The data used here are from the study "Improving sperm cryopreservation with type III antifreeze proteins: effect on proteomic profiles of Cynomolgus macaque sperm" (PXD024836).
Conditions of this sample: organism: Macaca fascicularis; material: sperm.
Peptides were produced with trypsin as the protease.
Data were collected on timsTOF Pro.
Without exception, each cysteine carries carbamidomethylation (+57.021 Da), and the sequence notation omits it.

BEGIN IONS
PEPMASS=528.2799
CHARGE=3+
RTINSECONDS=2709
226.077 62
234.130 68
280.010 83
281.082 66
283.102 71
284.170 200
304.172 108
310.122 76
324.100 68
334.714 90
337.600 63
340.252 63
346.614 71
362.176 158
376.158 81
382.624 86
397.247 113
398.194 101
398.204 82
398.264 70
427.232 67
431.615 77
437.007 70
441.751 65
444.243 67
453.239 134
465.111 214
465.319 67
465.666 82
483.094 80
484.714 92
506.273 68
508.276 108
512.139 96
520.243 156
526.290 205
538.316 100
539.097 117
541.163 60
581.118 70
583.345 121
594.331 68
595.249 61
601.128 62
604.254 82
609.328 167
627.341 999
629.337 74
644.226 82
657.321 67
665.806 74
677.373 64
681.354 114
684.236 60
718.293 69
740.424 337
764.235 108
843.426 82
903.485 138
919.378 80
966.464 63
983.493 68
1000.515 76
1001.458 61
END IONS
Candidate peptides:
1. LILNEN(-nh3)YLTELHK (confidence 0.70)
2. LILN(-nh3)ENYLTELHK (confidence 0.20)
The peaks do not settle the modification site.
Observed mass: 1581.818 Da
Assigned peaks for the first candidate: 284.170 is y2, 340.252 is b3, 397.247 is y3, 508.276 is y4-H2O, 526.290 is y4, 583.345 is b5, 609.328 is y5-H2O, 627.341 is y5, 740.424 is y6, 843.426 is b7, 903.485 is y7, 983.493 is y8-NH3, 1000.515 is y8